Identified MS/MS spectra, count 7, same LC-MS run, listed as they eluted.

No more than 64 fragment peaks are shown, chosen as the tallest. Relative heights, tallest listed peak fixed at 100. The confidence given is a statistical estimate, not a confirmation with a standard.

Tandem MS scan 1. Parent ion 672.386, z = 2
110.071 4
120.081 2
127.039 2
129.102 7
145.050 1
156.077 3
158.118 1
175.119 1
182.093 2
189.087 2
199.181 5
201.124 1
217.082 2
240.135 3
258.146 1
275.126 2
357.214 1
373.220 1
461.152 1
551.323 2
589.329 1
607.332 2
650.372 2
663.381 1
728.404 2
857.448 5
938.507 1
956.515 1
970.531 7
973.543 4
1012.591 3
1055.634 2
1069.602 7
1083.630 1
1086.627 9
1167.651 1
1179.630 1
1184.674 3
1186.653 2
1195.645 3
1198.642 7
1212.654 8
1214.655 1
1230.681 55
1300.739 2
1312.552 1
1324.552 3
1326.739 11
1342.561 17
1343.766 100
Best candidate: KEVLERTRAEL
Confidence: 99%
Could also be: none
Annotation:
* 240.135 = b2-H2O+
* 258.146 = b2+
* 357.214 = b3+
* 373.220 = y6++
* 589.329 = y5+
* 663.381 = parent-H2O++
* 728.404 = y6-NH3+
* 857.448 = y7-NH3+
* 970.531 = y8-NH3+
* 1012.591 = b8+
* 1055.634 = a9+
* 1069.602 = y9-NH3+
* 1083.630 = b9+
* 1086.627 = y9+
* 1195.645 = b10-NH3+
* 1198.642 = y10-NH3+
* 1343.766 = parent+

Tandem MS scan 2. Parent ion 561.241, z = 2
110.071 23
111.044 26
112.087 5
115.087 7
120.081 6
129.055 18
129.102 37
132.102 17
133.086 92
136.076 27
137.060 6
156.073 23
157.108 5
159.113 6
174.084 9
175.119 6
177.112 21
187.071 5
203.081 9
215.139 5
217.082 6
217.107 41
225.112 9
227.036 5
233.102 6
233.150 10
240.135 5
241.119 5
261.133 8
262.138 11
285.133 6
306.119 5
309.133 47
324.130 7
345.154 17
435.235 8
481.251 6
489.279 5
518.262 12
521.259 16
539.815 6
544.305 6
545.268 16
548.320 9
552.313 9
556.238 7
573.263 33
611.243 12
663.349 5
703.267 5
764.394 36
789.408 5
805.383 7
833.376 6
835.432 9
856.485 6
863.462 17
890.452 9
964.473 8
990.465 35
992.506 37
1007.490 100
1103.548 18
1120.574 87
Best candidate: GEHGTEYDTL
Confidence: 90%
Could also be: none
Annotation:
* 110.071 = imm(H)
* 132.102 = y1+
* 136.076 = imm(Y)
* 187.071 = b2+
* 215.139 = y2-H2O+
* 233.150 = y2+
* 324.130 = b3+
* 611.243 = b6+

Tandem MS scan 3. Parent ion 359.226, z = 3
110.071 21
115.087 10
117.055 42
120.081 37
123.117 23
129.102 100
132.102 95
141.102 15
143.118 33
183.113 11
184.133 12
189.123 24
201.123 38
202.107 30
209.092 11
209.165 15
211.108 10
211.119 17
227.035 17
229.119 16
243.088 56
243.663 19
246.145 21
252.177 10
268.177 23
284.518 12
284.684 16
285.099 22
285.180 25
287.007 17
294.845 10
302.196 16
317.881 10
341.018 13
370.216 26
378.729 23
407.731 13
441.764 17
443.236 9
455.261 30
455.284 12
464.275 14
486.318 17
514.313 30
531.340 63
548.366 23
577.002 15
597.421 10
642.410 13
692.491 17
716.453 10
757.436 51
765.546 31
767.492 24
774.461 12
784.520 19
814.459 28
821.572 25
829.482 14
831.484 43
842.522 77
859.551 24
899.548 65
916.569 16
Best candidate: KRFVKDLGL
Confidence: 99%
Could also be: none
Annotation:
* 120.081 = imm(F)
* 132.102 = y1+
* 189.123 = y2+
* 268.177 = b2-NH3+
* 378.729 = b6-H2O++
* 464.275 = b8-NH3++
* 514.313 = b4-NH3+
* 531.340 = b4+
* 642.410 = b5-NH3+
* 757.436 = b6-NH3+
* 774.461 = b6+

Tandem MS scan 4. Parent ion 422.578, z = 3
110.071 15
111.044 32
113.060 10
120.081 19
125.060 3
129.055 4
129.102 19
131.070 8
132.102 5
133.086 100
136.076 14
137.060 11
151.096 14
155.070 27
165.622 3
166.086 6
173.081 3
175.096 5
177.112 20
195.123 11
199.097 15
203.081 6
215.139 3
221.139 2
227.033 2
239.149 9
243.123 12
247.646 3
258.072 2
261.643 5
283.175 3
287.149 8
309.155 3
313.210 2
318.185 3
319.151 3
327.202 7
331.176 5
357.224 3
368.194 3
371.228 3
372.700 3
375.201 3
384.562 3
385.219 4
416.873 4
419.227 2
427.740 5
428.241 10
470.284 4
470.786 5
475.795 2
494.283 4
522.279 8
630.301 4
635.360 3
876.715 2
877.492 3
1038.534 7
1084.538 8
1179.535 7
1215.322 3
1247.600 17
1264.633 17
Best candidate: REVHILEEKL
Confidence: 90%
Could also be: none
Annotation:
* 110.071 = imm(H)
* 132.102 = y1+
* 195.123 = y3++
* 261.643 = b4++
* 318.185 = b5++
* 357.224 = a3+
* 368.194 = b3-NH3+
* 371.228 = y3-H2O+
* 385.219 = b3+
* 494.283 = a4+
* 522.279 = b4+
* 635.360 = b5+
* 877.492 = b7+

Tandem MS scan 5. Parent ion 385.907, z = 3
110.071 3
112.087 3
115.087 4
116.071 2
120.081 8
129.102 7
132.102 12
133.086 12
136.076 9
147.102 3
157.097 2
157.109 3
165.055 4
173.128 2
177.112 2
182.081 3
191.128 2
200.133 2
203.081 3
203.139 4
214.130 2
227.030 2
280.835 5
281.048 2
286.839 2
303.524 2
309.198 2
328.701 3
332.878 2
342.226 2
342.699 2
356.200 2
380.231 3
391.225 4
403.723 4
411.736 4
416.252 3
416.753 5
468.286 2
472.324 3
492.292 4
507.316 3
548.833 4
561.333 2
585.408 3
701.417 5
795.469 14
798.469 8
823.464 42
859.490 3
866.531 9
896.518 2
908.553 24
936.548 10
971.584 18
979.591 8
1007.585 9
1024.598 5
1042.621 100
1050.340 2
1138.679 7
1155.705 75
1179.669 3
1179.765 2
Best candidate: RRNGSLRIAL
Confidence: 99%
Could also be: none
Annotation:
* 112.087 = imm(R-NH3)
* 132.102 = y1+
* 157.109 = b2++
* 203.139 = y2+
* 214.130 = b3++
* 342.699 = b6++
* 380.231 = parent-NH3+++
* 468.286 = b8-H2O++
* 472.324 = y4+
* 585.408 = y5+
* 823.464 = b7-NH3+
* 936.548 = b8-NH3+
* 1007.585 = b9-NH3+
* 1155.705 = parent+

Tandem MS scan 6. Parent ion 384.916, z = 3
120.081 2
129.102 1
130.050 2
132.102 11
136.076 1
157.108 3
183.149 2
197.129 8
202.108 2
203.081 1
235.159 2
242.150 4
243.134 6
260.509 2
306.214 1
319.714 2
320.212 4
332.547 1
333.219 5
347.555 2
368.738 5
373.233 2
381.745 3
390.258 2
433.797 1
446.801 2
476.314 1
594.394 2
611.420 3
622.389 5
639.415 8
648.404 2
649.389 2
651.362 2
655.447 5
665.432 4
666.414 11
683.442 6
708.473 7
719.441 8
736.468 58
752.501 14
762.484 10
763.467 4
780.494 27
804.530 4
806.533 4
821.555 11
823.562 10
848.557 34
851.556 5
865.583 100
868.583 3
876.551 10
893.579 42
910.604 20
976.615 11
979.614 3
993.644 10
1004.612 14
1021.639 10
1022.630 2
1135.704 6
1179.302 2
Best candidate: RRRLTPLQL
Confidence: 99%
Could also be: none
Annotation:
* 132.102 = y1+
* 157.108 = b2++
* 235.159 = b3++
* 242.150 = y2-H2O+
* 243.134 = y2-NH3+
* 333.219 = b5-H2O++
* 381.745 = b6-H2O++
* 655.447 = a5+
* 665.432 = b5-H2O+
* 666.414 = b5-NH3+
* 683.442 = b5+
* 752.501 = a6+
* 762.484 = b6-H2O+
* 763.467 = b6-NH3+
* 780.494 = b6+
* 865.583 = a7+
* 876.551 = b7-NH3+
* 893.579 = b7+
* 993.644 = a8+
* 1004.612 = b8-NH3+
* 1021.639 = b8+

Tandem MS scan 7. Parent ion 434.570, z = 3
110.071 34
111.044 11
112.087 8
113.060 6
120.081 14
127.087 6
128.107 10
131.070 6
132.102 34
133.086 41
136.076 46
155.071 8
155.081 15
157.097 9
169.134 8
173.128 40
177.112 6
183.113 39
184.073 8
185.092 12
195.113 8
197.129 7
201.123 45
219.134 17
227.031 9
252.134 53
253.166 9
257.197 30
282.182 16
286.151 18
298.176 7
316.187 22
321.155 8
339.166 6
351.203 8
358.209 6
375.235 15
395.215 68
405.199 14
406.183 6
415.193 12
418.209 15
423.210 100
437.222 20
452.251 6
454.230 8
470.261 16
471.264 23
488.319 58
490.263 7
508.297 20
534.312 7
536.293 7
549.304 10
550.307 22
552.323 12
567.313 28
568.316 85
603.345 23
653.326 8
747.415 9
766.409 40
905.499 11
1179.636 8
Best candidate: REHIYDLRSL
Confidence: 99%
Could also be: none
Annotation:
* 110.071 = imm(H)
* 112.087 = imm(R-NH3)
* 132.102 = y1+
* 136.076 = imm(Y)
* 201.123 = y2-H2O+
* 219.134 = y2+
* 286.151 = b2+
* 358.209 = y3-NH3+
* 375.235 = y3+
* 395.215 = a3+
* 405.199 = b3-H2O+
* 406.183 = b3-NH3+
* 423.210 = b3+
* 488.319 = y4+
* 508.297 = a4+
* 536.293 = b4+
* 603.345 = y5+
* 766.409 = y6+

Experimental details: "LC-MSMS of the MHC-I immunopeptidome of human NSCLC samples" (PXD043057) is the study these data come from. Origin (species): Homo sapiens. Sample conditions: material: lung tumor tissue; clinical group: non-small cell lung carcinoma; extract: MHC class I immunoprecipitation (W6/32), eluted peptides. The peptides were analyzed without enzymatic digestion. Analysis was carried out on orbitrap.